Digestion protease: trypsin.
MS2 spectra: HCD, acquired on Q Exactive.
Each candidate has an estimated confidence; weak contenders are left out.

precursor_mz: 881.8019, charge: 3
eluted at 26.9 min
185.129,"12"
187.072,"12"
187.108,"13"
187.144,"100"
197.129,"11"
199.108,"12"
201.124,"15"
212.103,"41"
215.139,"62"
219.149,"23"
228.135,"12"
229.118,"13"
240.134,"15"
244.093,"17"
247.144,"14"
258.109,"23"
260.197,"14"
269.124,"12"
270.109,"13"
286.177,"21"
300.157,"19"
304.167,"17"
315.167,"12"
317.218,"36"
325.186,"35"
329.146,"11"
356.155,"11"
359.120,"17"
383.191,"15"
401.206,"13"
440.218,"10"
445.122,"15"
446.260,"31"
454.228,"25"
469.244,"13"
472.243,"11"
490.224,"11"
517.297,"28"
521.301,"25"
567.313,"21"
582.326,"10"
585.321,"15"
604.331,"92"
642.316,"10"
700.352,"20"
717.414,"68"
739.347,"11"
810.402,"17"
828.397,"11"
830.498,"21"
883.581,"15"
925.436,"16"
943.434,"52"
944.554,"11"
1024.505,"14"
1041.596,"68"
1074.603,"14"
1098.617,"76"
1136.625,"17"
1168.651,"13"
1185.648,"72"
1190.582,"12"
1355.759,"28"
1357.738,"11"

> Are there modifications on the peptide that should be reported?
Yes. Mods: deamidation on N7.

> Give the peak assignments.
m/z 187.144: a2
m/z 604.331: y6
m/z 1098.617: y11
m/z 1185.648: y12
m/z 1041.596: y10
m/z 717.414: y7
m/z 215.139: b2
m/z 943.434: b10
m/z 212.103: internal-PN
m/z 317.218: y3
m/z 325.186: internal-PNL
m/z 446.260: y4
m/z 1355.759: y14
m/z 517.297: y5
m/z 521.301: y10++
m/z 454.228: b5-H2O
m/z 219.149: internal-VF-CO
m/z 258.109: internal-ADA
m/z 830.498: y8
m/z 567.313: b6-H2O
m/z 286.177: b3
m/z 700.352: b7
m/z 300.157: internal-LAD
m/z 304.167: internal-FVG
m/z 244.093: internal-N(deam)GA
m/z 810.402: b9-H2O
m/z 359.120: internal-N(deam)GAD
m/z 201.124: internal-LS
m/z 383.191: b4-H2O
m/z 585.321: b6
m/z 247.144: internal-VF
m/z 260.197: y2
m/z 229.118: internal-LN(deam)
m/z 401.206: b4
m/z 185.129: internal-LA
m/z 228.135: internal-NL
m/z 187.072: internal-AD
m/z 315.167: internal-GLSG
m/z 269.124: internal-GPN
m/z 472.243: b5
m/z 197.129: b2-H2O
m/z 356.155: internal-SGPN

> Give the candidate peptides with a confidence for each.
TLADALN(deam)GADVFVGLSGPNLLSAEGLK
Posterior probability: 0.98
Other candidates: none found

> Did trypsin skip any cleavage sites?
Missed cleavages: none.